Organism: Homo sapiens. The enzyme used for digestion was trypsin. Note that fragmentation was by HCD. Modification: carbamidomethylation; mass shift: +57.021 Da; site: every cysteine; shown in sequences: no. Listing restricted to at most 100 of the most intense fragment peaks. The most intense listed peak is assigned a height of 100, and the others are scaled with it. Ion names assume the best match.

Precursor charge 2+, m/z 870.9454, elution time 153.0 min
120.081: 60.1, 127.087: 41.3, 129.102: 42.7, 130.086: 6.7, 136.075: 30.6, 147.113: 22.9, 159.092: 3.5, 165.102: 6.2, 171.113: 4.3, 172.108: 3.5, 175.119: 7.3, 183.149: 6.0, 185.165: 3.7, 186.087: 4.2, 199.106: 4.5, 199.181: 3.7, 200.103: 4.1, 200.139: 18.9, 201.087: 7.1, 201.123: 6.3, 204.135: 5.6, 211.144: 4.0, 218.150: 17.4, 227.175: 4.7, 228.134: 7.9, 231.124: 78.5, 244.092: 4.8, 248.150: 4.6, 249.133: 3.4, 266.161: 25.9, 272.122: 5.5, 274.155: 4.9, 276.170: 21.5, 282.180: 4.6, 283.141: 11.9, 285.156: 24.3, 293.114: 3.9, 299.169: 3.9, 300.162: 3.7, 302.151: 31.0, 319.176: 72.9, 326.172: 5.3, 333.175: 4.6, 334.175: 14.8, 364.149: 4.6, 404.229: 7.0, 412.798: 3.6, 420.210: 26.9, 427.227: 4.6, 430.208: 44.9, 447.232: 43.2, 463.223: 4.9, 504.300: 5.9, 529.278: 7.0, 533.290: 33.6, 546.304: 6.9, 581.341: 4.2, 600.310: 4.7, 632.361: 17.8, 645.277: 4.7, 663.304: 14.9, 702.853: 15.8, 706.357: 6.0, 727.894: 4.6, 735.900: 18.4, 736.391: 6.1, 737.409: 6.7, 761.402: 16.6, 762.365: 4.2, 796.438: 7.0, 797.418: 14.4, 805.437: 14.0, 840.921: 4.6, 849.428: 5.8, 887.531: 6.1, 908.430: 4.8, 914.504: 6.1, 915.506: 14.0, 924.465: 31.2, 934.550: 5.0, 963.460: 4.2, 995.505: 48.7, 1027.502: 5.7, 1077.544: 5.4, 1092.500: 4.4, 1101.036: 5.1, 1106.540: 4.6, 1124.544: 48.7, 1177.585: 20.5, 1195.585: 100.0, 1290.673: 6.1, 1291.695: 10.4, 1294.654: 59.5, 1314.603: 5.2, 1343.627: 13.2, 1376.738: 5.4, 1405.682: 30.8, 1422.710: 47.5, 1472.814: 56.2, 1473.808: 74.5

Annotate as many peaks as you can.
120.081 = imm. F | 129.102 = y1-18 | 130.086 = y1-17 | 136.075 = imm. Y | 147.113 = y1 | 171.113 = int(VA) | 200.139 = y2-18 | 201.087 = int(AE) | 201.123 = y2-17 | 218.150 = y2 | 228.134 = int(QV) | 272.122 = int(AEA) | 293.114 = int(YE) | 299.169 = int(QVA) | 302.151 = b2-17 | 319.176 = b2 | 333.175 = y3 | 364.149 = int(EAY) | 420.210 = y4 | 430.208 = b3-17 | 447.232 = b3 | 529.278 = b4-17 | 533.290 = y5 | 546.304 = b4 | 600.310 = b5-17 | 632.361 = y6 | 702.853 = y13-18^2 | 761.402 = y7 | 762.365 = b13^2 | 924.465 = y8 | 963.460 = b8-17 | 995.505 = y9 | 1092.500 = b9-17 | 1106.540 = y10-18 | 1124.544 = y10 | 1177.585 = y11-18 | 1195.585 = y11 | 1294.654 = y12 | 1405.682 = y13-17 | 1422.710 = y13

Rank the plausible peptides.
(+43.01)-FKQVAEAYEVLSDAK
Match probability: 0.98